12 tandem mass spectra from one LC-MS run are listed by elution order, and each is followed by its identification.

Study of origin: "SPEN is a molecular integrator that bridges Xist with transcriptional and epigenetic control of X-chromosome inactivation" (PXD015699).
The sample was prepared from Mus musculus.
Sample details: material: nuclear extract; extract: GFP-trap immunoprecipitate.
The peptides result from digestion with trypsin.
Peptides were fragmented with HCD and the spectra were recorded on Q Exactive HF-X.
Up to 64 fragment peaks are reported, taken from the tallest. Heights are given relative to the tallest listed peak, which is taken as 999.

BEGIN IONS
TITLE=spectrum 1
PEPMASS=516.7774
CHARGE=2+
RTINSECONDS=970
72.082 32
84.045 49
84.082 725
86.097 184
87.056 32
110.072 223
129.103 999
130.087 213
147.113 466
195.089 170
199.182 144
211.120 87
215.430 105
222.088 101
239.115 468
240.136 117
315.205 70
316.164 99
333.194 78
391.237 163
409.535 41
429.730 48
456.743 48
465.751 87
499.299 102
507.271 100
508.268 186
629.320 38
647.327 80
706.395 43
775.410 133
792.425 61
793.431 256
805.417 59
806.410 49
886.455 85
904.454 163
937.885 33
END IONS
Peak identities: 147.11 -> y1 +K; 333.19 -> y2 +W; 647.33 -> y5 +DQA; 775.41 -> y6 +K; 904.45 -> y7 +E; 629.32 -> b5; 886.46 -> b7 +AW; 129.10 -> y1-H2O; 130.09 -> y1-NH3; 316.16 -> y2-NH3; 240.14 -> b2-H2O; 508.27 -> precursor-NH3++; 84.05 -> Imm-E-H2O; 84.08 -> Imm-K-NH3
Top hit: KEKDQAWK, probability 98%
Theoretical neutral mass: 1031.5400 Da
Explained intensity: 56%
Organism: Mus musculus
Observed mass: 1031.540 Da
Order not shown by the fragments: D4-Q5

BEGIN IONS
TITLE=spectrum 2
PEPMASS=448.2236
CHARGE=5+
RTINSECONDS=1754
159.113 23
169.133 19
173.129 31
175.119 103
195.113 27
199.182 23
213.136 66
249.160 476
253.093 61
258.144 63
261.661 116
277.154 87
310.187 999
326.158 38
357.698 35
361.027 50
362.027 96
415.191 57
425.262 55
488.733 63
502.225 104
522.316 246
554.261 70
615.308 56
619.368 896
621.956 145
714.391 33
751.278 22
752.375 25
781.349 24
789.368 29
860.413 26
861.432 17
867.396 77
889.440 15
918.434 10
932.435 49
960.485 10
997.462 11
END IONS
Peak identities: 415.19 -> b3 +REE; 502.23 -> b4 +S; 615.31 -> b5 +I; 752.38 -> b6 +H; 867.40 -> b7 +D; 932.44 -> b16++; 621.96 -> b16+++; 258.14 -> y2-NH3
Top hit: REESIHDHAMERPAFGVQK, probability 90%
Theoretical neutral mass: 2236.0807 Da
Explained intensity: 13%
Organism: Mus musculus
Observed mass: 2236.082 Da
Order not shown by the fragments: R1-E3, H8-G16, V17-K19

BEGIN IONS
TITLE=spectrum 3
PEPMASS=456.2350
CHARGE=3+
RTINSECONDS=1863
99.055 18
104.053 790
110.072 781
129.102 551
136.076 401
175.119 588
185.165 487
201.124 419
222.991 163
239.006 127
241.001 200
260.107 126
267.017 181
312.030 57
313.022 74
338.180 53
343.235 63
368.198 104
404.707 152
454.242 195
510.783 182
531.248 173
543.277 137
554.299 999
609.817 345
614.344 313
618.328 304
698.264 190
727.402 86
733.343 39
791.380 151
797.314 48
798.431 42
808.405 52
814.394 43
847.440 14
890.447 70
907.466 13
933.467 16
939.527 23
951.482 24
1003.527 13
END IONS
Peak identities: 175.12 -> y1 +R; 808.41 -> y6; 404.71 -> y6++; 907.47 -> y7 +V; 454.24 -> y7++; 510.78 -> y8++ +I; 554.30 -> y9++ +S; 618.33 -> y10++ +Q; 260.11 -> b2 +MQ; 791.38 -> y6-NH3; 890.45 -> y7-NH3; 1003.53 -> y8-NH3; 609.82 -> y10-NH3++; 201.12 -> internal SI; 104.05 -> Imm-M; 136.08 -> Imm-Y
Top hit: MQSIVYEANRR, probability 99%
Theoretical neutral mass: 1365.6823 Da
Explained intensity: 54%
Organism: Mus musculus
Observed mass: 1365.683 Da
Order not shown by the fragments: Y6-R10

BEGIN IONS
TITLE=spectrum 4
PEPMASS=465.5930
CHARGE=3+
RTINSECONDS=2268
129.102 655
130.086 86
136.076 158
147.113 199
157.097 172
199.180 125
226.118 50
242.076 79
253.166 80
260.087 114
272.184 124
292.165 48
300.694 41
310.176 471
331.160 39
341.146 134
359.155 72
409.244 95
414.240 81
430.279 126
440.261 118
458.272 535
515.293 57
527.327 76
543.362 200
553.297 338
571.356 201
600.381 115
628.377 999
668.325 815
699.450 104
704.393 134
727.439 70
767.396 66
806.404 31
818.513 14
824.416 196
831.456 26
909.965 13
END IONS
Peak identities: 147.11 -> y1 +K; 310.18 -> y2 +Y; 409.24 -> y3 +V; 553.30 -> y5 +GS; 668.33 -> y6 +D; 767.40 -> y7 +V; 824.42 -> y8 +G; 458.27 -> b4; 571.36 -> b5 +I; 628.38 -> b6 +G; 727.44 -> b7 +V; 129.10 -> y1-H2O; 130.09 -> y1-NH3; 292.17 -> y2-H2O; 806.40 -> y8-H2O; 253.17 -> b2-NH3; 440.26 -> b4-H2O; 430.28 -> a4; 543.36 -> a5; 600.38 -> a6; 699.45 -> a7; 157.10 -> internal GV; 242.08 -> internal DGS-H2O; 260.09 -> internal DGS; 359.16 -> internal VDGS; 136.08 -> Imm-Y
Top hit: LRSTIGVDGSVYK, probability 99%
Theoretical neutral mass: 1393.7565 Da
Explained intensity: 87%
Organism: Mus musculus
Observed mass: 1393.757 Da
Order not shown by the fragments: L1-T4, G9-S10

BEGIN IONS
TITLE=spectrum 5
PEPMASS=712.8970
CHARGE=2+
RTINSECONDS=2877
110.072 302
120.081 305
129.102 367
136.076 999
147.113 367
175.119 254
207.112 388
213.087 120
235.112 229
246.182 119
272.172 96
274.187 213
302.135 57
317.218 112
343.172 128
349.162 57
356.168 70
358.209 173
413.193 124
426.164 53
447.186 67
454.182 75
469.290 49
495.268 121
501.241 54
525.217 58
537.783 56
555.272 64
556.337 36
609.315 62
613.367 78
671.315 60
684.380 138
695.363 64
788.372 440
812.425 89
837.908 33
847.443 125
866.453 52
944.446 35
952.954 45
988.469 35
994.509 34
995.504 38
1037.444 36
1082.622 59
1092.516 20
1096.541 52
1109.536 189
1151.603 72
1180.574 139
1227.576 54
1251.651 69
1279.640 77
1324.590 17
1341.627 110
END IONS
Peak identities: 175.12 -> y1 +R; 274.19 -> y2 +V; 613.37 -> y5 +PLE; 1082.62 -> y10; 343.17 -> b3 +RAD; 812.43 -> b8; 1151.60 -> b11 +PLE; 1251.65 -> y12-NH3
Top hit: RADVGLAEPLEVR, probability 90%
Theoretical neutral mass: 1423.7783 Da
Explained intensity: 13%
Organism: Mus musculus
Observed mass: 1423.779 Da
Order not shown by the fragments: R1-D3, V4-E8, P9-E11
Another precursor seems to contribute: RAQLSQYFDAVK (2+, m/z 713.38): 147.11 -> y1; 246.18 -> y2; 317.22 -> y3; 469.29 -> b4; 684.38 -> b6; 847.44 -> b7; 994.51 -> b8; 1109.54 -> b9; 1180.57 -> b10; 1279.64 -> b11

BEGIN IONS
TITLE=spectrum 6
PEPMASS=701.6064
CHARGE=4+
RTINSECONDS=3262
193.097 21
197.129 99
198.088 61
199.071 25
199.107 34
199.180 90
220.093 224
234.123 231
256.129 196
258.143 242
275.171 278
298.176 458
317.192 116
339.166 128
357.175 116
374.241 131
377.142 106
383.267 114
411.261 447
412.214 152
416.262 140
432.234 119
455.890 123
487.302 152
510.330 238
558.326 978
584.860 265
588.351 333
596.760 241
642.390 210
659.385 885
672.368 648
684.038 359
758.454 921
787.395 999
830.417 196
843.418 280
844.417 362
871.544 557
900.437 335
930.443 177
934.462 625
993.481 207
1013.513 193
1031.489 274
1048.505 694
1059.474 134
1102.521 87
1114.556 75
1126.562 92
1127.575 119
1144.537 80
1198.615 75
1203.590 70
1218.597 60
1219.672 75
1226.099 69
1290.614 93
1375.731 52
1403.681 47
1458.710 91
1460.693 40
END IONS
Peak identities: 275.17 -> y2 +QK; 374.24 -> y3 +V; 558.33 -> y5 +PS; 672.37 -> y6 +N; 787.40 -> y7 +D; 934.46 -> y8 +F; 1048.51 -> y9 +N; 1226.10 -> y23++; 258.14 -> y2-NH3; 256.13 -> internal PAS; 357.18 -> internal PAST; 377.14 -> internal NFD
Top hit: LAPASTMASQRPVSSTGINFDNPSVQK, probability 90%
Theoretical neutral mass: 2802.3970 Da
Explained intensity: 34%
Organism: Mus musculus
Observed mass: 2802.396 Da
Order not shown by the fragments: L1-A4, S5-I18, P23-S24, Q26-K27
Another precursor seems to contribute: IVKDGEEEIVYAVDFNHK (3+, m/z 702.36): 830.42 -> y7; 900.44 -> b8; 993.48 -> y8; 1013.51 -> b9

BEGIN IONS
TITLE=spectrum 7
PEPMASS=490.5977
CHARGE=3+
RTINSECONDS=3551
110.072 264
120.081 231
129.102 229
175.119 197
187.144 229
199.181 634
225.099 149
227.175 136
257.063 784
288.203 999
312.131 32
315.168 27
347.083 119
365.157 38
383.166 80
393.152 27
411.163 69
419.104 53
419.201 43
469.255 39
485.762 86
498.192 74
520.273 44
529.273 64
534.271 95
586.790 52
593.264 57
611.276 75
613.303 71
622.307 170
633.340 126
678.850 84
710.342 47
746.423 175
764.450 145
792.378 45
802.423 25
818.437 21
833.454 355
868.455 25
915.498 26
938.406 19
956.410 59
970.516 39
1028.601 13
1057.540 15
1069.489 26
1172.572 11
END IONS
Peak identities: 175.12 -> y1 +R; 288.20 -> y2 +L; 534.27 -> y4 +MD; 633.34 -> y5 +V; 746.42 -> y6 +L; 833.45 -> y7 +S; 970.52 -> y8 +H; 485.76 -> y8++; 1057.54 -> y9 +S; 529.27 -> y9++; 1172.57 -> y10 +D; 586.79 -> y10++; 622.31 -> y11++ +A; 678.85 -> y12++ +L; 227.18 -> b2 +LL; 520.27 -> y9-H2O++; 613.30 -> y11-H2O++; 199.18 -> a2; 225.10 -> internal SH; 312.13 -> internal SHS; 411.16 -> internal ADSH; 110.07 -> Imm-H
Top hit: LLADSHSLVMDLR, probability 99%
Theoretical neutral mass: 1468.7708 Da
Explained intensity: 60%
Organism: Mus musculus
Observed mass: 1468.771 Da
Order not shown by the fragments: M10-D11

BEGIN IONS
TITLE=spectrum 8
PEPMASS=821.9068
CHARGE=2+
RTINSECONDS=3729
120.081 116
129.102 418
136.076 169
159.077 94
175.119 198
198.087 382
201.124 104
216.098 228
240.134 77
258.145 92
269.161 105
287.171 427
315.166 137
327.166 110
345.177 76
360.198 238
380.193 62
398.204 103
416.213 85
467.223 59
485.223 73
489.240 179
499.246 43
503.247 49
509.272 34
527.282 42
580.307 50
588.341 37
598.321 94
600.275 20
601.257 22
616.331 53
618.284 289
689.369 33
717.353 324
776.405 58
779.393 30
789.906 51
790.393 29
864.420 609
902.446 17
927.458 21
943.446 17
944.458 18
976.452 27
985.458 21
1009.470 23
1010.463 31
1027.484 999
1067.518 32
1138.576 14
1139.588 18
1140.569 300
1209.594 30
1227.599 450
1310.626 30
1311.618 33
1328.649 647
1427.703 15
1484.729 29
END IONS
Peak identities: 175.12 -> y1 +R; 360.20 -> y3 +GQ; 489.24 -> y4 +E; 618.28 -> y5 +E; 717.35 -> y6 +V; 864.42 -> y7 +F; 1027.48 -> y8 +Y; 1140.57 -> y9 +L; 1227.60 -> y10 +S; 1328.65 -> y11 +T; 1427.70 -> y12 +V; 1484.73 -> y13 +G; 159.08 -> b2 +AS; 216.10 -> b3 +G; 315.17 -> b4 +V; 416.21 -> b5 +T; 503.25 -> b6 +S; 616.33 -> b7 +L; 779.39 -> b8 +Y; 600.28 -> y5-H2O; 601.26 -> y5-NH3; 1009.47 -> y8-H2O; 1010.46 -> y8-NH3; 1209.59 -> y10-H2O; 1310.63 -> y11-H2O; 1311.62 -> y11-NH3; 198.09 -> b3-H2O; 398.20 -> b5-H2O; 598.32 -> b7-H2O; 287.17 -> a4; 201.12 -> internal VT; 240.13 -> internal GVT-H2O; 258.15 -> internal GVT; 345.18 -> internal SGVT; 120.08 -> Imm-F; 136.08 -> Imm-Y
Top hit: ASGVTSLYFVEEGQR, probability 99%
Theoretical neutral mass: 1641.7999 Da
Explained intensity: 83%
Organism: Mus musculus
Observed mass: 1641.799 Da
Order not shown by the fragments: A1-S2, G13-Q14

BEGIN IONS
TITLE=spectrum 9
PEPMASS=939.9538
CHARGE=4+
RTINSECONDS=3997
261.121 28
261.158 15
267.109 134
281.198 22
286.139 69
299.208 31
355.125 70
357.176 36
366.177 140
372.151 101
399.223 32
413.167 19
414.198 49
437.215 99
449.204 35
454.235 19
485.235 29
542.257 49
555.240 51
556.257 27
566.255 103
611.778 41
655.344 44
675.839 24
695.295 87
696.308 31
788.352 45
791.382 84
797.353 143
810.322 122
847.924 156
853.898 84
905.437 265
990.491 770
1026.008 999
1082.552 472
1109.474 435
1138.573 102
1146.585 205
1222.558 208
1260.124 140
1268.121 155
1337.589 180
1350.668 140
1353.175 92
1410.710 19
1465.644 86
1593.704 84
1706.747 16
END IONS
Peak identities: 454.24 -> y10++; 791.38 -> y16++; 847.92 -> y17++ +L; 905.44 -> y18++ +D; 990.49 -> y20++ +GL; 1026.01 -> y21++ +A; 1082.55 -> y22++ +L; 1146.59 -> y23++ +Q; 1268.12 -> y25++ +DQ; 1353.18 -> y27++ +GL; 267.11 -> b2 +(ac)-SH; 366.18 -> b3 +V; 437.22 -> b4 +A; 566.26 -> b5 +E; 695.30 -> b6 +E; 810.32 -> b7 +D; 1109.47 -> b10 +ELG; 555.24 -> b10++; 1222.56 -> b11 +L; 611.78 -> b11++; 1337.59 -> b12 +D; 1465.64 -> b13 +Q; 1593.70 -> b14 +Q; 797.35 -> b14++; 853.90 -> b15++ +L; 788.35 -> b14-H2O++; 286.14 -> internal GLD; 357.18 -> internal LDQ; 372.15 -> internal DQQ; 399.22 -> internal LGLD; 414.20 -> internal GLDQ; 485.24 -> internal LDQQ
Top hit: (ac)-SHVAEEDELGLDQQLAGLDLTSRDSQSGGSTASKGR, probability 99%
Theoretical neutral mass: 3755.7834 Da
Explained intensity: 87%
Organism: Mus musculus
Observed mass: 3755.786 Da
Order not shown by the fragments: S1-H2, E8-L9, G17-L18, T21-Q26, S27-R36

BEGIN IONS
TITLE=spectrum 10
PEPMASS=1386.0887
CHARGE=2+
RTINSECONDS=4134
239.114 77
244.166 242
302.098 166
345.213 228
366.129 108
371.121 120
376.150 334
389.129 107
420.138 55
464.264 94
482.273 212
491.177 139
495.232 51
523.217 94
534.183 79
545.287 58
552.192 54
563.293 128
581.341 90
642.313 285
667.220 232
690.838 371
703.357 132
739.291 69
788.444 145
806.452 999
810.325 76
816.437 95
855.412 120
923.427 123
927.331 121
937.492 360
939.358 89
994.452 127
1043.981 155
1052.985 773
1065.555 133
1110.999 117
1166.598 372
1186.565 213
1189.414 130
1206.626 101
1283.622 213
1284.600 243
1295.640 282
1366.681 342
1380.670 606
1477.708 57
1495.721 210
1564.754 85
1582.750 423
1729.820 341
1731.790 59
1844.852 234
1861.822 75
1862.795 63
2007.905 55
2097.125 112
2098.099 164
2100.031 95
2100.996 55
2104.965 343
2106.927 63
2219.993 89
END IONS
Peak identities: 244.17 -> y2 +PK; 345.21 -> y3 +T; 482.27 -> y4 +H; 581.34 -> y5 +V; 806.45 -> y7 +PQ; 937.49 -> y8 +M; 1065.56 -> y9 +Q; 1166.60 -> y10 +T; 1295.64 -> y11 +E; 1366.68 -> y12 +A; 1495.72 -> y13 +E; 1582.75 -> y14 +S; 1729.82 -> y15 +F; 1844.85 -> y16 +D; 2007.91 -> y17 +Y; 2104.97 -> y18 +P; 1052.99 -> y18++; 2219.99 -> y19 +D; 302.10 -> b3 +DGE; 389.13 -> b4 +S; 552.19 -> b5 +Y; 667.22 -> b6 +D; 927.33 -> b8 +PY; 464.26 -> y4-H2O; 788.44 -> y7-H2O; 1477.71 -> y13-H2O; 1564.75 -> y14-H2O; 1043.98 -> y18-H2O++; 371.12 -> b4-H2O; 534.18 -> b5-H2O; 239.11 -> internal HT; 366.13 -> internal SYD; 376.15 -> internal YDP; 491.18 -> internal DPYD; 523.22 -> internal PYDF; 563.29 -> internal PQVHT; 739.29 -> internal PYDFSE
Top hit: DGESYDPYDFSEAETQMPQVHTPK, probability 99%
Theoretical neutral mass: 2770.1705 Da
Explained intensity: 68%
Organism: Mus musculus
Observed mass: 2770.163 Da
Order not shown by the fragments: D1-E3, P18-Q19, P23-K24

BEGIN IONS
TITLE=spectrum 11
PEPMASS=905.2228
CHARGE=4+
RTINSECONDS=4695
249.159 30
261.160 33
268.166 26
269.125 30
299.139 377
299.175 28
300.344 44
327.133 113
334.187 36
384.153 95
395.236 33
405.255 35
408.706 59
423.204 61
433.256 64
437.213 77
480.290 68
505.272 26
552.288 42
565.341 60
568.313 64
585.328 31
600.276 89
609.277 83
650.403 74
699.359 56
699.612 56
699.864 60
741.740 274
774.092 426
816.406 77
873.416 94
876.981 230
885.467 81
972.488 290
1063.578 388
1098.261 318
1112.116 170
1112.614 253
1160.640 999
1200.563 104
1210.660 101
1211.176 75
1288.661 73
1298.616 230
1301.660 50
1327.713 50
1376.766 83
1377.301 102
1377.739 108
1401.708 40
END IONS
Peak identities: 1063.58 -> y9; 876.98 -> y15++; 1112.12 -> y19++; 741.74 -> y19+++; 1160.64 -> y20++ +P; 774.09 -> y20+++; 1376.77 -> y24++; 327.13 -> b2 +YY; 384.15 -> b3 +G; 600.28 -> b12++; 1298.62 -> b13 +V; 299.14 -> a2; 269.13 -> internal GPGG; 334.19 -> internal PVH; 433.26 -> internal VPVH; 568.31 -> internal PPPLY; 1112.61 -> y19++ M+1
Top hit: YYGPGGGDVPVHVPPPLYPPLRPEPPQPPVSWR, probability 90%
Theoretical neutral mass: 3616.8619 Da
Explained intensity: 61%
Organism: Mus musculus
Observed mass: 3616.862 Da
Order not shown by the fragments: P4-V9, P10-H12, P15-Y18, P19-E24, P25-R33

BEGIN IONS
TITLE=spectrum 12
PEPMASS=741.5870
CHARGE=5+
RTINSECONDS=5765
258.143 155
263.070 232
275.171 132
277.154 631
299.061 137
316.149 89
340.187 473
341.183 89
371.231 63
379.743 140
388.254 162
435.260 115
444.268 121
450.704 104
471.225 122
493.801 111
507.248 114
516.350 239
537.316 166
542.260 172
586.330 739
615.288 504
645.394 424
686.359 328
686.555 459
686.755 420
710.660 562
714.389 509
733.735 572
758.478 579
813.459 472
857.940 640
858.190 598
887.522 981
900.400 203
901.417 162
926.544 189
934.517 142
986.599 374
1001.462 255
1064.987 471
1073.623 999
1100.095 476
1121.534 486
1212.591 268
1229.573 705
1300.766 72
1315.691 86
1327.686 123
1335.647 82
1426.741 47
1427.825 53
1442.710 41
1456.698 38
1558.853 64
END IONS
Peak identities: 275.17 -> y2 +QK; 388.25 -> y3 +I; 516.35 -> y4 +K; 645.39 -> y5 +E; 758.48 -> y6 +I; 379.74 -> y6++; 887.52 -> y7 +E; 444.27 -> y7++; 986.60 -> y8 +V; 493.80 -> y8++; 1073.62 -> y9 +S; 537.32 -> y9++; 1427.83 -> y12 +QLL; 934.52 -> y16++; 1100.10 -> y19++ +PSF; 733.74 -> y19+++; 686.36 -> y30^5; 277.15 -> b2 +YL; 258.14 -> y2-NH3; 371.23 -> y3-NH3; 435.26 -> y7-H2O++; 1064.99 -> b19-NH3++; 316.15 -> internal DSL; 340.19 -> internal LPE; 471.23 -> internal PELM; 686.56 -> y30^5 M+1; 686.76 -> y30^5 M+2
Top hit: YLPELMAEKDSLDPSFTHAMQLLSVEIEKIQK, probability 90%
Theoretical neutral mass: 3702.8889 Da
Explained intensity: 54%
Organism: Mus musculus
Observed mass: 3702.899 Da
Order not shown by the fragments: Y1-L2, P3-D13, P14-F16, T17-M20, Q21-L23, Q31-K32